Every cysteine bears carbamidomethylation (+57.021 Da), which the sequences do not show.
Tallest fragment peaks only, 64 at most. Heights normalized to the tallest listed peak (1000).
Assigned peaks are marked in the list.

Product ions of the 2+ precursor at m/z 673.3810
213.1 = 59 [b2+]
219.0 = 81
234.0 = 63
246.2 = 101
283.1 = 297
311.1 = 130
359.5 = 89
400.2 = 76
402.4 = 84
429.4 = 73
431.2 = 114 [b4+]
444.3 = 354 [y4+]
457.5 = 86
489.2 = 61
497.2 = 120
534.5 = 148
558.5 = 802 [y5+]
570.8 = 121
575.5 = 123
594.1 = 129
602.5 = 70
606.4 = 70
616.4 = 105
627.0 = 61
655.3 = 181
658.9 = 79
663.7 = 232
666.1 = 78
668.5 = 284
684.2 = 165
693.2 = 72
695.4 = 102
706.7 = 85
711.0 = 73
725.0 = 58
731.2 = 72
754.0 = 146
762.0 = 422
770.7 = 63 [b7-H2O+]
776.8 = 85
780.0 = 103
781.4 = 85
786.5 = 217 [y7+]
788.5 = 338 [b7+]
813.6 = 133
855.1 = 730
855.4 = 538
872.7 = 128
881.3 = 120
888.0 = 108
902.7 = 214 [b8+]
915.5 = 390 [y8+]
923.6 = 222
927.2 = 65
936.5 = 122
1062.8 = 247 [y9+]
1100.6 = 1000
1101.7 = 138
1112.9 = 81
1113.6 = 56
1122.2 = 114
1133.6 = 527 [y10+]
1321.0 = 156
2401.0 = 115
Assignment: VLAFEDINPISK
Conf.: secure, 99%
Other candidates: none found
Modified residues: none
Calculated monoisotopic mass: 1344.7289 Da
Mass error: +13.8 ppm
Explained intensity: 29%
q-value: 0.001
Neutral mass: 1344.747 Da
Order taken from the database: V1-L2, D6-I7, P9-K12

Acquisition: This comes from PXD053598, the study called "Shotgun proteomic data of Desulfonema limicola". Species of origin: Desulfonema limicola str. Jadebusen. Sample details: strain: Jadebusen; material: cells; extract: whole-cell urea/thiourea lysate, tryptic in-solution digest (shotgun). The sample was digested using trypsin. Instrument | Bruker Daltonics amaZon series. Fragment m/z values are accurate only to about 0.5.